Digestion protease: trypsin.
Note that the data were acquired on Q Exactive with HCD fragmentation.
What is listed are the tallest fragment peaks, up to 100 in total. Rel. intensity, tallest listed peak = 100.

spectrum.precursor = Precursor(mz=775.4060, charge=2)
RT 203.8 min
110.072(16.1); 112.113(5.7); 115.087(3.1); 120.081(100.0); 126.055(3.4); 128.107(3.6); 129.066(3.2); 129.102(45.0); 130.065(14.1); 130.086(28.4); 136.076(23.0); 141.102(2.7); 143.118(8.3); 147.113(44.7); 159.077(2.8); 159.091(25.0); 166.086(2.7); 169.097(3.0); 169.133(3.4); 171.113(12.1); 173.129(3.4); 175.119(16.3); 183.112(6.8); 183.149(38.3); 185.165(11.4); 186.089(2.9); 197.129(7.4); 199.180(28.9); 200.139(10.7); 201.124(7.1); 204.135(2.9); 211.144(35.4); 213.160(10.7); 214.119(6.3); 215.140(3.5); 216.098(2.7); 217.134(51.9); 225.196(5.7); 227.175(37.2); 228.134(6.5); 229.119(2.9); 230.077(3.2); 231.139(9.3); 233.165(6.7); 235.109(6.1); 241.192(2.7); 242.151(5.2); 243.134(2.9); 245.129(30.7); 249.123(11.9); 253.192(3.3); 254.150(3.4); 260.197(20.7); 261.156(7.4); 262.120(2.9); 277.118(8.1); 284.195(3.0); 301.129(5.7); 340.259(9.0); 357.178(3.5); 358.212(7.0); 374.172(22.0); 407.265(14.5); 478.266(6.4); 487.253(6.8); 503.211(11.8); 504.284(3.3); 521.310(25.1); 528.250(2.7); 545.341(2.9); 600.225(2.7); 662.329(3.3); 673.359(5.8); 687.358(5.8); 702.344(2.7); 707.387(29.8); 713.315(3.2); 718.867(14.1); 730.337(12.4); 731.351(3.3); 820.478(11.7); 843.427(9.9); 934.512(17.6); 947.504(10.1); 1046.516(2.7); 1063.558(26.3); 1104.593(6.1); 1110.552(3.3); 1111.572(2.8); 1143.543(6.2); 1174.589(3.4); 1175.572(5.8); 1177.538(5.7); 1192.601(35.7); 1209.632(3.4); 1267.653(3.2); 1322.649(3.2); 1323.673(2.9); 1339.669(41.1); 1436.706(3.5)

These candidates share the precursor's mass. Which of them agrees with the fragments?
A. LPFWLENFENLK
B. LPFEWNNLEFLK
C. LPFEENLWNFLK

C. The matched b and y ions number 8 for A, 12 for B and 18 for C.

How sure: 99%
Annotation: imm(F) (120.08) | PF-CO internal (217.13) | y1-H2O (129.10) | y1 (147.11) | y10 (1339.67) | a2 (183.15) | y9 (1192.60) | b2 (211.14) | PF internal (245.13) | y5 (707.39) | y1-NH3 (130.09) | y8 (1063.56) | y4 (521.31) | imm(W) (159.09) | PFE internal (374.17) | y2 (260.20) | y7 (934.51) | y3 (407.27) | y11++ (718.87) | b6 (730.34) | FE-CO internal (249.12) | PFEE internal (503.21) | y6 (820.48) | NL-CO internal (200.14) | b7 (843.43) | FE internal (277.12) | b3 (358.21) | b4 (487.25) | NL internal (228.13) | b9 (1143.54) | y9-NH3 (1175.57) | WN internal (301.13) | y11 (1436.71) | ENL internal (357.18) | y9-H2O (1174.59) | y4-NH3 (504.28) | b6-NH3 (713.32) | y10-NH3 (1322.65) | NF internal (262.12) | a6 (702.34)